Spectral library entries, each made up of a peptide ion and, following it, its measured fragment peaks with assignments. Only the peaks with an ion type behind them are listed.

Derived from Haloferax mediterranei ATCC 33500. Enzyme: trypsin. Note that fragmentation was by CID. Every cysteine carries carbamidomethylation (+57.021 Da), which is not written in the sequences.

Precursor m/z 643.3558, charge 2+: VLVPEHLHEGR
70.065 11 immonium P
72.081 14 immonium V
86.096 5 immonium L/I
110.069 12 immonium H
213.160 100 b2
232.141 18 y2
251.150 13 internal-HL
312.229 27 b3
364.161 20 internal-PEH
409.286 4 b4
487.743 86 y8++
498.234 10 y4
537.276 10 y9++
611.316 6 y5
675.373 5 b6
748.388 7 y6
877.417 7 y7
974.483 52 y8
Confidence: 0.99

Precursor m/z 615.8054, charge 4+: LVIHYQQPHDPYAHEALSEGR
72.080 27 immonium V
86.096 55 immonium L/I
102.053 20 immonium E
110.071 100 immonium H
185.162 84 a2
213.157 45 b2
232.136 27 y2
376.146 20 internal-DPY
448.215 39 y4
449.715 35 y8++
463.297 19 b4
526.914 27 y14+++
557.242 19 internal-HYQQ
561.295 48 y5
567.270 18 b14+++
611.546 28 parent-NH3++++
632.340 26 y6
672.815 35 y12++
712.312 21 y18+++
761.380 34 y7
789.862 19 y14++
917.920 32 y16++
1229.582 19 y11
Confidence: 0.99

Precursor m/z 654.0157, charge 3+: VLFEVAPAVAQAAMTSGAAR
70.065 21 immonium P
72.080 65 immonium V
86.095 27 immonium L/I
101.070 18 immonium Q
104.051 33 immonium M
120.080 20 immonium F
169.096 36 internal-AP
185.166 48 a2
200.103 39 internal-AQ
213.161 28 b2
249.120 17 internal-FE-CO
277.117 16 internal-FE
338.167 13 y7-H2O++
347.164 15 y7++
374.212 34 y4
447.219 17 internal-FEVA
461.243 28 y5
489.268 22 b4
508.745 14 y11-H2O++
538.296 20 internal-PAVAQA
562.293 100 y6
588.336 14 b5
651.334 54 y14++
659.365 18 b6
693.327 56 y7
764.370 46 y8
827.466 40 b8
835.404 31 y9
Confidence: 0.99

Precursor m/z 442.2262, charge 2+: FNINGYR
86.096 16 immonium L/I
120.080 100 immonium F
129.112 8 immonium R
175.118 29 y1
234.123 12 a2
245.091 7 b2-NH3
262.118 51 b2
395.204 9 y3
433.224 6 parent-H2O++
509.247 41 y4
622.331 36 y5
736.377 29 y6
Confidence: 0.99

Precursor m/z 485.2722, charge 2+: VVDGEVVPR
70.064 6 immonium P
72.080 52 immonium V
88.039 7 immonium D
171.148 60 a2
175.117 3 y1
199.143 78 b2
229.117 7 internal-EV
255.142 3 y2-NH3
272.171 14 y2
314.171 10 b3
371.240 13 y3
470.307 18 y4
599.344 6 y5
656.372 11 y6
771.398 100 y7
870.466 4 y8
Confidence: 0.99